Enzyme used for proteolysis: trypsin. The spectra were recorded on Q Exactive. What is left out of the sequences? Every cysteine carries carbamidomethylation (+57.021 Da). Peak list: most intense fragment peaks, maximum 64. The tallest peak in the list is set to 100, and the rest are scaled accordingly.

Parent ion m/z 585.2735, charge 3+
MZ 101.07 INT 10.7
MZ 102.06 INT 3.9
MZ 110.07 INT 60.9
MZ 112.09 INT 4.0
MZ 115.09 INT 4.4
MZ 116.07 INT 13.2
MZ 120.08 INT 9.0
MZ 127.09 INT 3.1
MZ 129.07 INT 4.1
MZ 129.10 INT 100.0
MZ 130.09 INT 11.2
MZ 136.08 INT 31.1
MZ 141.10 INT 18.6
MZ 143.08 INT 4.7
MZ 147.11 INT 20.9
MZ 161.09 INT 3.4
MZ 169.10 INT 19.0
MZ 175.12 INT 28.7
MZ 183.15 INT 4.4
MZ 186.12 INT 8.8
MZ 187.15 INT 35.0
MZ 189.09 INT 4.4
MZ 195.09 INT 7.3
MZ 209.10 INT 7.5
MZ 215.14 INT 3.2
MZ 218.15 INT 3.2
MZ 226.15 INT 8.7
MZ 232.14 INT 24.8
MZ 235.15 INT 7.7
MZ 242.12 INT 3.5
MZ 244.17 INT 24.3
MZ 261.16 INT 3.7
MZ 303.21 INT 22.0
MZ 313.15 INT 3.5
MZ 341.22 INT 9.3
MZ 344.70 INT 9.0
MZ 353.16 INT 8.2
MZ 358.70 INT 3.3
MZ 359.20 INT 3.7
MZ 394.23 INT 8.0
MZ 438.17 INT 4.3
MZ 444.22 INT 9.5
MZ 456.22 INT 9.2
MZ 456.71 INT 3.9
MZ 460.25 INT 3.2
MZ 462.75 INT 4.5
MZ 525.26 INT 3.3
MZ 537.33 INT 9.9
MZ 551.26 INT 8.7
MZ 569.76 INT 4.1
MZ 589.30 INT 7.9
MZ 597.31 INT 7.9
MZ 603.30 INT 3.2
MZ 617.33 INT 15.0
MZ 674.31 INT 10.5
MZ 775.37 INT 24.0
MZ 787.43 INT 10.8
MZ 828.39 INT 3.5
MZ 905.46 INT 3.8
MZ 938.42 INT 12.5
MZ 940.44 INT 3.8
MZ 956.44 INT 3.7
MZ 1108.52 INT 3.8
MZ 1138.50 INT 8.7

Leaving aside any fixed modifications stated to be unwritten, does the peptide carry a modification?
Modifications to report: none.

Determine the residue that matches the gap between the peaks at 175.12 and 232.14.
A gap of 57.02 fits glycine (G), residue mass 57.02.

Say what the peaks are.
y1+	175.12
y2+	232.14
y4+	444.22
y6+	674.31
y7+	775.37
y8++	456.71
y10+	1138.50
y10++	569.76
b2+	189.09
a2+	161.09
immonium E	102.06
immonium H	110.07
immonium R-NH3	112.09

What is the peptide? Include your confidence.
1. STPASTAPEHTTEPDGR: 0.99

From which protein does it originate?
YagE family protein (NCU02271, Q7S595), residues 125 to 141.

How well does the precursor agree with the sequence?
Using the theoretical m/z of 585.2711, one obtains an error of +4.1 ppm.

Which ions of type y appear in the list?
y1, y2, y4, y6, y7, y8 and y10.

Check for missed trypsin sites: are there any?
None.